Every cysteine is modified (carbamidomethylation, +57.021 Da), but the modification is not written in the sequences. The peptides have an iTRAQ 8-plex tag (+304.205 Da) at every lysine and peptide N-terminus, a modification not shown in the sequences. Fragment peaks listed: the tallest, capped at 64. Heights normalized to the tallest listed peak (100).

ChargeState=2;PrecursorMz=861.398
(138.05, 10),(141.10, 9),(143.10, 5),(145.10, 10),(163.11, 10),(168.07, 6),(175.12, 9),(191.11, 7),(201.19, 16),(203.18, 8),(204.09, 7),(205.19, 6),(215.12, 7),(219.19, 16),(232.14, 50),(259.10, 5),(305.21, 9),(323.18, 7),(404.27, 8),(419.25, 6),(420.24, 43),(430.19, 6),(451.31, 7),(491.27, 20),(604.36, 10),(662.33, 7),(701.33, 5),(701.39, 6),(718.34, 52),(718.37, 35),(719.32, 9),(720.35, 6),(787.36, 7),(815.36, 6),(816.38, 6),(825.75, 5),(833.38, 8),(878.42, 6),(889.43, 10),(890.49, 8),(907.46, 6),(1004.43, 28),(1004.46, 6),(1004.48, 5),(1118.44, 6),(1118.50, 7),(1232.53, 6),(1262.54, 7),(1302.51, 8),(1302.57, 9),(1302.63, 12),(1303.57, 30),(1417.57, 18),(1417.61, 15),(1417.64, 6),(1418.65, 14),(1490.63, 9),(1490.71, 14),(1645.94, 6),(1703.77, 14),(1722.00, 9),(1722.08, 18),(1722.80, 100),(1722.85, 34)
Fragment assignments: 175.12 is y1+; 232.14 is y2+; 718.34 is y7+; 815.36 is y8+; 1118.44 is y11+; 1302.57 is y13+; 420.24 is b1+; 491.27 is b2+; 604.36 is b3+; 907.46 is b6+; 1004.46 is b7+; 1262.54 is b10+; 701.33 is y7-NH3+; 701.39 is b4-H2O+; 889.43 is b6-H2O+; 430.19 is SNLD internal; 305.21 is whole tag
Matches:
#1 DAIDGMN(-17.03)GSNLDGR (80%)
#2 DAIDGMNGSN(-17.03)LDGR (10%)

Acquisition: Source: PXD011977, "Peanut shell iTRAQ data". Sample: Arachis hypogaea. Recorded for this sample: run type: fraction series; material: shell; extract: high-pH reversed-phase peptide fraction; itraq channels: mixed treatment conditions. Enzyme used for proteolysis: trypsin. Note that the instrument was TripleTOF 5600.